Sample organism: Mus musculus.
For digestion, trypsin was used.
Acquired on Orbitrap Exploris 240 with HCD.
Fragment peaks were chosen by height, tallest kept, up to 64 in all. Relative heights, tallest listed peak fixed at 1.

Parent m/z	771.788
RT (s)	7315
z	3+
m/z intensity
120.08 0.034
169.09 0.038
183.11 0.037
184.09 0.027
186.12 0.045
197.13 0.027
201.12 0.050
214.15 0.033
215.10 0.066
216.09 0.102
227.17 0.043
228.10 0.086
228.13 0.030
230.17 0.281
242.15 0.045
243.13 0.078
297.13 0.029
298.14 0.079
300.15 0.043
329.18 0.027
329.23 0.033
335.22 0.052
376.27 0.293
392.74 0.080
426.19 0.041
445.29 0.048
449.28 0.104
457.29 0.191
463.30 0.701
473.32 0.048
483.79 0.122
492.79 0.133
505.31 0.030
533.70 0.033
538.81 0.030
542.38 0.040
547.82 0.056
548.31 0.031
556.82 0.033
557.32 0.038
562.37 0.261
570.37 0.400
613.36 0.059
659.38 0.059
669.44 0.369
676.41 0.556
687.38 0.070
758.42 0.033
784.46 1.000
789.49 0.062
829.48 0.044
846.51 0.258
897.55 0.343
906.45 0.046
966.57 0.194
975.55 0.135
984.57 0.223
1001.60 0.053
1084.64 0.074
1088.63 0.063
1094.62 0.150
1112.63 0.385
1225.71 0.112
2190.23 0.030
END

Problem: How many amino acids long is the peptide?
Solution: 17 residues.

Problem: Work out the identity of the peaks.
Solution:
mz,ion
183.11,internal LS-H2O
201.12,internal LS
214.15,internal QI-CO
215.10,internal VD
216.09,internal SQ
227.17,internal IL
228.13,internal IN
230.17,tag ion
242.15,internal QI
243.13,internal LE
300.15,internal LEG
329.18,internal LSQ
329.23,b1
376.27,y1
445.29,y2-H2O
457.29,b2
463.30,y2
542.38,a3
562.37,y3
570.37,b3
659.38,y4-NH3
669.44,b4
676.41,y4
784.46,b5
789.49,y5
829.48,y6-NH3
846.51,y6
897.55,b6
966.57,b7-H2O
975.55,y7
984.57,b7
1084.64,a8
1088.63,y8
1094.62,b8-H2O
1112.63,b8
1225.71,b9

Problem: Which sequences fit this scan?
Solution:
1. [TMT6plex]-VQIVDLSQILEGINVSK[TMT6plex]: 99%

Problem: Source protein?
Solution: Pecanex-like protein 1 (Pcnx1, Q9QYC1), residues 2250 to 2266.

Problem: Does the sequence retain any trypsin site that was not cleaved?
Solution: No missed sites.

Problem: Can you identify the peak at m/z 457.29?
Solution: m/z 457.29, ion b2, the first 2 residues (VQ), charge 1+.